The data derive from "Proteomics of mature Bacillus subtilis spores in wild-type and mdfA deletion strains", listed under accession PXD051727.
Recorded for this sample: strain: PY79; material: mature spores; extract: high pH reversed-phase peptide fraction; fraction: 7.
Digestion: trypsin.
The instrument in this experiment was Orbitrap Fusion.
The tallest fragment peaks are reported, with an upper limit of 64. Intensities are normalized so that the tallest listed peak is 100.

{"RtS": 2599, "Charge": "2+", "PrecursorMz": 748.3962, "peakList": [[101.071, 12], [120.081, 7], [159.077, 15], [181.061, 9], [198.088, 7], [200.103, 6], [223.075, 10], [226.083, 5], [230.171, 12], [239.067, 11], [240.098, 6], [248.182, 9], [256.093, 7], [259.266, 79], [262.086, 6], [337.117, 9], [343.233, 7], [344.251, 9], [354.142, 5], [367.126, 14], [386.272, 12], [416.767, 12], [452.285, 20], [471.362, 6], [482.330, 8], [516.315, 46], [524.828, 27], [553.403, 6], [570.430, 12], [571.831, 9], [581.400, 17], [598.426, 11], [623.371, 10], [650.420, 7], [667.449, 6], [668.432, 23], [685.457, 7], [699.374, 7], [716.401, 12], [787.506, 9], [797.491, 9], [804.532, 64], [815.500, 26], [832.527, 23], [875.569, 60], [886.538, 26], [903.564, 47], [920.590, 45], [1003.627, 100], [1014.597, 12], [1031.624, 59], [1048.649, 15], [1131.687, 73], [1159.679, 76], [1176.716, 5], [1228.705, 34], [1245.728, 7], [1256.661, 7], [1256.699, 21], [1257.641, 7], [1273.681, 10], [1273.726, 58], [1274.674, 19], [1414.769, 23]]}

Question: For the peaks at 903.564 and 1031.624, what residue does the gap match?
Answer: They sit 128.060 apart, and that matches glutamine (Q) (residue mass 128.059).

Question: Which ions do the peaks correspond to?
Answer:
y_2 +M[+15.9949]G	223.075
y_3 +N	337.117
b_1 +[+229.1629]-R	386.272
b_3 +LV	598.426
b_4 +S	685.457
b_5 +F	832.527
b_5++	416.767
b_6 +A	903.564
b_6++	452.285
b_7 +Q	1031.624
b_7++	516.315
b_8 +Q	1159.679
b_9 +N	1273.726
y_2-CH4SO	159.077
b_2-NH3	482.330
b_3-NH3	581.400
b_4-H2O	667.449
b_4-NH3	668.432
b_5-NH3	815.500
b_6-NH3	886.538
b_7-NH3	1014.597
b_8-NH3++	571.831
b_9-NH3	1256.699
a_2	471.362
a_3	570.430
a_5	804.532
a_6	875.569
a_7	1003.627
a_8	1131.687
a_9	1245.728
precursor-CH4SO++	716.401
internal AQ	200.103
internal NM[+15.9949]	262.086
imm. Q	101.071
imm. F	120.081
intact tag	230.171

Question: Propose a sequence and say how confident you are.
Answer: {"[+229.1629]-RLVSFAQQNM[+15.9949]G": "very strong"}

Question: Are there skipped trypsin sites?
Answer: Yes: after R1 (1 in all).